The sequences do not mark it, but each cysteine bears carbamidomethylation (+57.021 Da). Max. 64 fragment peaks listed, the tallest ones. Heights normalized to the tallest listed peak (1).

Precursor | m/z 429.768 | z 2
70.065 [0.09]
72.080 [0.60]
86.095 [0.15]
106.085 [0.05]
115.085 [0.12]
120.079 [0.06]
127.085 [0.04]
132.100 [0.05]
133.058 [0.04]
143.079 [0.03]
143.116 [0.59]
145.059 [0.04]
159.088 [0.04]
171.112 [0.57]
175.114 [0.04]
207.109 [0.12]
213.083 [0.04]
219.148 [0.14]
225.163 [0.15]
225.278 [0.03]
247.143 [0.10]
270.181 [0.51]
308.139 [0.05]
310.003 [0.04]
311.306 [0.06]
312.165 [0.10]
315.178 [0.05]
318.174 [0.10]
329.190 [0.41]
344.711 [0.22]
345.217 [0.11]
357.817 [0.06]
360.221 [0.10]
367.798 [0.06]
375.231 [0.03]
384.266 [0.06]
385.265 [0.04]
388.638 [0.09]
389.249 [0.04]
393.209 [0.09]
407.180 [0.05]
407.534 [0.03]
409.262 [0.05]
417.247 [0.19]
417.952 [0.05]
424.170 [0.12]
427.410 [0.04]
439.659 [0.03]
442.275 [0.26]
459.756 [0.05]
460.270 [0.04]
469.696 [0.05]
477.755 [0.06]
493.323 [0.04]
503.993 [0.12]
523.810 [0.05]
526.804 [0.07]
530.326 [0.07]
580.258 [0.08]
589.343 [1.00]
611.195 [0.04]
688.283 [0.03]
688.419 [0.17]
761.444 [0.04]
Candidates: {"GLVFLPGR": "favoured"}
Precursor neutral mass: 857.521 Da
Explained peaks: P immonium (70.07), V immonium (72.08), L/I immonium (86.10), F immonium (120.08), a2 (143.12), b2 (171.11), internal-VF-CO (219.15), internal-VF (247.14), b3 (270.18), y3-NH3 (312.17), y3 (329.19), y6++ (344.71), b4 (417.25), y4 (442.28), b5 (530.33), y5 (589.34), y6 (688.42)

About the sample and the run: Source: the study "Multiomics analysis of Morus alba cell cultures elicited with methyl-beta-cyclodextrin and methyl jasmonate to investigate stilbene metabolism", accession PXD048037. Sample origin: Morus alba. Experimental condition: material: suspension culture cells; extract: total protein, phenol extraction, tryptic digest. Proteolysis: trypsin. Instrument = 6550 iFunnel Q-TOF LC/MS; fragmentation = CID.